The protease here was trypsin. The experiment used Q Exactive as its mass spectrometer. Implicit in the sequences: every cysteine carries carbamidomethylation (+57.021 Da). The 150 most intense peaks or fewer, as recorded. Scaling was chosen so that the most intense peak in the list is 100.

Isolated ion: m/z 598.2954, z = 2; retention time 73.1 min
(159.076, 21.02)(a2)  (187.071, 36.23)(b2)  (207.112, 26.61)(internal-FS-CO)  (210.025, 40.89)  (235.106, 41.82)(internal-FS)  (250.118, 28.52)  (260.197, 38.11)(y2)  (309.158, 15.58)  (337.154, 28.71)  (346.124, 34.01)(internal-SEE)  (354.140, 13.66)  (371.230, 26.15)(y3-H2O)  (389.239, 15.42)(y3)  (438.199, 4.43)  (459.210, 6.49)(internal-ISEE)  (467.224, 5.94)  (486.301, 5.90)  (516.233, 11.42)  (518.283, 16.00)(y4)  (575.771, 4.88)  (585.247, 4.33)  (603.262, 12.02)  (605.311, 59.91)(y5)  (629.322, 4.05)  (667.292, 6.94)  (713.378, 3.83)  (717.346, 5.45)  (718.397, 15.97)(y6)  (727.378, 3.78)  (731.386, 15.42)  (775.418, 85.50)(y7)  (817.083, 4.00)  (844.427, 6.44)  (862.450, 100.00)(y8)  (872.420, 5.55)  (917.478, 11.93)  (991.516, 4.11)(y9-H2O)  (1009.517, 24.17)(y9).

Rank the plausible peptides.
ADFSGISEELK
Match confidence: 99%

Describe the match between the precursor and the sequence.
Against the calculated m/z of 598.2957, the error is -0.5 ppm.

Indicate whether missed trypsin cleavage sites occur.
Missed cleavages: none.

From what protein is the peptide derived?
Thyroxine-binding globulin (LOC106585699, A0A1S3PJY5), residues 419 to 429.

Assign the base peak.
m/z 862.450 = y8; the last 8 residues (SGISEELK), charge 1+.